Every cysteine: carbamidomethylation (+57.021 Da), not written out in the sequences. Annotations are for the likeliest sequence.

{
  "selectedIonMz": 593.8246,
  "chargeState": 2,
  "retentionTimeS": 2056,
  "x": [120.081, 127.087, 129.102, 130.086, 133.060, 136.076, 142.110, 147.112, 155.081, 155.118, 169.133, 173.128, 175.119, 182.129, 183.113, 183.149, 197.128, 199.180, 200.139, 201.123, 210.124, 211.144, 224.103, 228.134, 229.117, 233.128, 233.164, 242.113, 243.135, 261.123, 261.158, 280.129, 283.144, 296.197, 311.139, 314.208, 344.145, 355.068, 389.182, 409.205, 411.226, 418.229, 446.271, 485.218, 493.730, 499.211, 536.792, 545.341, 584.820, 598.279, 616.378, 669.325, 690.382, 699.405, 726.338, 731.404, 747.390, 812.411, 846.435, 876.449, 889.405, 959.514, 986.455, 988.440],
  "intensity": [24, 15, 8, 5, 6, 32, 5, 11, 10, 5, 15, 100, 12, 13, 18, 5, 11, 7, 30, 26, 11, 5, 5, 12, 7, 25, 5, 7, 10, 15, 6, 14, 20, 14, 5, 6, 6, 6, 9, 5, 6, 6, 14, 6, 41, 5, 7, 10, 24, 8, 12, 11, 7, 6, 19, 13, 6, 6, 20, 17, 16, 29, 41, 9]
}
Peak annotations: y1 at 175.119; a2 at 200.139; b2-H2O at 210.124; b2 at 228.134; int. LDD at 344.145; y4 at 446.271; y5 at 545.341; prec-H2O++ at 584.820; y6 at 616.378; y7 at 731.404; y8 at 846.435; y9 at 959.514
Rank 1: QVLDDAVSALR
Confidence in the match: confident
Formula: C50H87N15O18
Calculated monoisotopic mass: 1185.6354 Da
Error: -0.6 ppm
Bonds covered: 7 of 10
Residues the ladder does not order: Q1-V2, S8-L10

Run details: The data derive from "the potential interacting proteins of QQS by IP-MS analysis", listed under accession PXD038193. The sample derives from Arabidopsis thaliana. The sample: material: anthers; time: flower stage 12-15; genotype: QQS overexpression (35S:QQS-Flag); extract: anti-FLAG immunoprecipitation. The protease used was trypsin. How were the spectra acquired? On LTQ, using HCD.